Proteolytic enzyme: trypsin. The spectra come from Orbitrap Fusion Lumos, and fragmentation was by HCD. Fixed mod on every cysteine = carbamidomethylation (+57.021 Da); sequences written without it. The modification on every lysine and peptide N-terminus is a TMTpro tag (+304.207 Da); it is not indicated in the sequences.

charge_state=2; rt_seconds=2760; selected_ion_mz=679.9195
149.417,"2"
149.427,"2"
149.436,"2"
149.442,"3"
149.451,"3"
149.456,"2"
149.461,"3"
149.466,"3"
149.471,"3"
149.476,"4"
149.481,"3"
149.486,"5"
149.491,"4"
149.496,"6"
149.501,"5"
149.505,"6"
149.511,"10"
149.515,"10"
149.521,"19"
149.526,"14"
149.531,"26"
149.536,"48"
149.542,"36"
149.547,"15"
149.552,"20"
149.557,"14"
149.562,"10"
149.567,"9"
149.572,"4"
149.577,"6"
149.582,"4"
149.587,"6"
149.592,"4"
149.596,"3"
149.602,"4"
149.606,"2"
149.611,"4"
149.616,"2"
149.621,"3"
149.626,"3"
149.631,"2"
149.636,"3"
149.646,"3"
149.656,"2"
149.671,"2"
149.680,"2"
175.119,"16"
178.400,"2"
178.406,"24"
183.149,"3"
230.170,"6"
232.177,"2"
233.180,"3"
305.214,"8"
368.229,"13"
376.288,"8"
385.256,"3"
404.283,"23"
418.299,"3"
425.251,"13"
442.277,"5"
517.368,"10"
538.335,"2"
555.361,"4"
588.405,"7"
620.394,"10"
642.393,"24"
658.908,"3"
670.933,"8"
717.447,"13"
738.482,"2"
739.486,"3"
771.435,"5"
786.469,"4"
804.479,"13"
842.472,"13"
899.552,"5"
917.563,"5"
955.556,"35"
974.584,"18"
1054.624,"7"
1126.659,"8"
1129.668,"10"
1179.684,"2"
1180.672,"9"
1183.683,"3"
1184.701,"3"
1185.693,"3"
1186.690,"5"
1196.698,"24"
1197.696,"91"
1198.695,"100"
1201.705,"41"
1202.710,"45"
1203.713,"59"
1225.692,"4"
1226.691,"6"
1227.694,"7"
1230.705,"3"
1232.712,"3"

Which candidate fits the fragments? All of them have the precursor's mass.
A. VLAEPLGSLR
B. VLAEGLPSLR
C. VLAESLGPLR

C fits best.

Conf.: 0.99
Annotation:
mz,ion
175.119,y1
385.256,y3
442.277,y4
555.361,y5
642.393,y6
771.435,y7
842.472,y8
955.556,y9
404.283,b1
517.368,b2
588.405,b3
717.447,b4
804.479,b5
917.563,b6
974.584,b7
368.229,y3-NH3
425.251,y4-NH3
538.335,y5-NH3
786.469,b5-H2O
899.552,b6-H2O
376.288,a1
305.214,tag ion